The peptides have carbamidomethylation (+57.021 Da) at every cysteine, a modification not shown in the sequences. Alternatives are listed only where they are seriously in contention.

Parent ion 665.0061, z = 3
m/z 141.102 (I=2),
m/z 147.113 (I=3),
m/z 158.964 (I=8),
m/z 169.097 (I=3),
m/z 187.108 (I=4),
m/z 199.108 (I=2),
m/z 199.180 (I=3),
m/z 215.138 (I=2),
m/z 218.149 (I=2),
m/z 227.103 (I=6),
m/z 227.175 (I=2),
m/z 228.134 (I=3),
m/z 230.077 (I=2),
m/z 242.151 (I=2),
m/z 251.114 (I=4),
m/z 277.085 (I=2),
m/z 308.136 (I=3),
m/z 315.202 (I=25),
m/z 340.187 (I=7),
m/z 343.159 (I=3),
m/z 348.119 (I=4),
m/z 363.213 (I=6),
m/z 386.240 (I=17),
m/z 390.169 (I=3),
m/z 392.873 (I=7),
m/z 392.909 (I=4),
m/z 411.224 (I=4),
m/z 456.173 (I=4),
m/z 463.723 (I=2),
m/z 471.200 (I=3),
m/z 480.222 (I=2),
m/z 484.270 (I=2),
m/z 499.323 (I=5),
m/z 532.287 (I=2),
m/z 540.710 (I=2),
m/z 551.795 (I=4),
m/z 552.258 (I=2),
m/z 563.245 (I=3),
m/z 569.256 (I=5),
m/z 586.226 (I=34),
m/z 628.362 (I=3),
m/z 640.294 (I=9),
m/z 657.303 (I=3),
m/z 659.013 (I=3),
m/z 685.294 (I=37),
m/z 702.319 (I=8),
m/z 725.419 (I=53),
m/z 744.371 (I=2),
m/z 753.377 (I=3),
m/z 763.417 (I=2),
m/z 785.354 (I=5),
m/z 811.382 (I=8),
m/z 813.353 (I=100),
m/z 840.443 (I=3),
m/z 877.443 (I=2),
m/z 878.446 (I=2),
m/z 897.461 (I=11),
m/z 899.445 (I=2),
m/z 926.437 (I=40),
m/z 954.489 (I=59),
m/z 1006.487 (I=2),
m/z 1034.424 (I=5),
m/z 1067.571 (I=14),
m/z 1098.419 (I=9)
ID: [Delta:H(2)C(2)]-SHGYDVQIIGGDPEIAPAK - 0.85
Modified residues: an acetaldehyde adduct on the N-terminus
Theoretical neutral mass: 1991.9953 Da
Cleavages seen: 17 of 18
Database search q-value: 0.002
Protein: ABC uptake transporter, substrate-binding protein (NVIE_028050, A0A060HUG7)
Observed mass: 1991.996 Da
What each peak is: {"141.10": "AP-CO internal", "147.11": "y(1)", "169.10": "AP internal", "199.11": "PE-CO internal", "199.18": "II-CO internal", "218.15": "y(2)", "227.10": "PE internal", "227.18": "II internal", "228.13": "VQ internal", "230.08": "GGD internal", "242.15": "QI internal", "251.11": "b(2)", "308.14": "b(3)", "315.20": "y(3)", "340.19": "PEI internal", "343.16": "DVQ internal", "363.21": "y(7) 2+", "386.24": "y(4)", "411.22": "PEIA internal", "463.72": "b(8) 2+", "471.20": "b(4)", "499.32": "y(5)", "586.23": "b(5)", "628.36": "y(6)", "657.30": "a(6)", "685.29": "b(6)", "725.42": "y(7)", "785.35": "a(7)", "813.35": "b(7)", "840.44": "y(8)", "897.46": "y(9)", "926.44": "b(8)", "954.49": "y(10)", "1067.57": "y(11)"}

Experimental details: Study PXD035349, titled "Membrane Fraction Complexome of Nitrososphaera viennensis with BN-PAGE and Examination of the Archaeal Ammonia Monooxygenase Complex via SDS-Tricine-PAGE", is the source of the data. The sample was prepared from Nitrososphaera viennensis EN76. Conditions of this sample: strain: EN76; material: membrane fraction; medium: freshwater medium with ammonium chloride and pyruvate; setting: continuous bioreactor culture; extract: n-dodecyl-beta-D-maltoside solubilised membrane proteins, gel bands. The digesting enzyme was trypsin. Analysis was carried out on Q Exactive HF. Fragments with a clear isotope pattern were recalculated as singly charged ions.